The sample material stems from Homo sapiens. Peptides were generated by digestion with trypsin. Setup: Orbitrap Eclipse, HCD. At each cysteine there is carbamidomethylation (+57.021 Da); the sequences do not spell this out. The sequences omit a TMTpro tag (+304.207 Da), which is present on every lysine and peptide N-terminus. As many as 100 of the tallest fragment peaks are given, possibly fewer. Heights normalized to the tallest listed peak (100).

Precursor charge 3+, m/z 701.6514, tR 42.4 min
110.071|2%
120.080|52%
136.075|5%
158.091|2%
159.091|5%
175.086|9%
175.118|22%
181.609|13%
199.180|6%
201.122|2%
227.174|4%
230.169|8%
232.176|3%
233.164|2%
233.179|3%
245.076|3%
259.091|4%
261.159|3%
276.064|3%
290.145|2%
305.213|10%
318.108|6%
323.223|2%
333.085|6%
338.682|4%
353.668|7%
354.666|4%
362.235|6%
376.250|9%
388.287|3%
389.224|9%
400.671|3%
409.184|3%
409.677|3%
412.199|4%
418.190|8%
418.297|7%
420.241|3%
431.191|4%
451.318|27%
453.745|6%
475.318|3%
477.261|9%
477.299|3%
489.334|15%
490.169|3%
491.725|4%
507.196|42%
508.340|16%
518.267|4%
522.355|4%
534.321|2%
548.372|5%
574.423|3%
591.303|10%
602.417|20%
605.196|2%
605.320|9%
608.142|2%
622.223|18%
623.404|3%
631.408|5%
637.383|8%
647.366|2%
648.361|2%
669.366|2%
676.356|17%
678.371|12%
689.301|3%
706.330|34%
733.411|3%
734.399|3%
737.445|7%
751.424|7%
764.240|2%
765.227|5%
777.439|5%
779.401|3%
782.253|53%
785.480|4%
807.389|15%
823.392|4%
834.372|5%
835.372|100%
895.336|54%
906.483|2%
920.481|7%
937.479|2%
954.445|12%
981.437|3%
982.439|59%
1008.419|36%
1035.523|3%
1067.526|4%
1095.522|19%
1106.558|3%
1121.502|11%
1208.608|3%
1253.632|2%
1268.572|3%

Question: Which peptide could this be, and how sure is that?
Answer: GDNDEFLLLCDGCDR, probability 99%

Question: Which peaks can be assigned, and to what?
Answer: 120.080 imm F, 158.091 y1-17, 175.118 y1, 199.180 LL-28 internal, 227.174 LL internal, 233.164 FL-28 internal, 245.076 DE internal, 261.159 FL internal, 276.064 CD internal, 290.145 y2, 305.213 tag ion, 333.085 CDG internal, 362.235 b1, 477.261 b2, 490.169 y4-17, 507.196 y4, 591.303 b3, 605.196 y5-17, 622.223 y5, 689.301 b4-17, 706.330 b4, 764.240 y6-18, 765.227 y6-17, 782.253 y6, 835.372 b5, 895.336 y7, 954.445 a6, 982.439 b6, 1008.419 y8, 1067.526 a7, 1095.522 b7, 1121.502 y9, 1208.608 b8, 1268.572 y10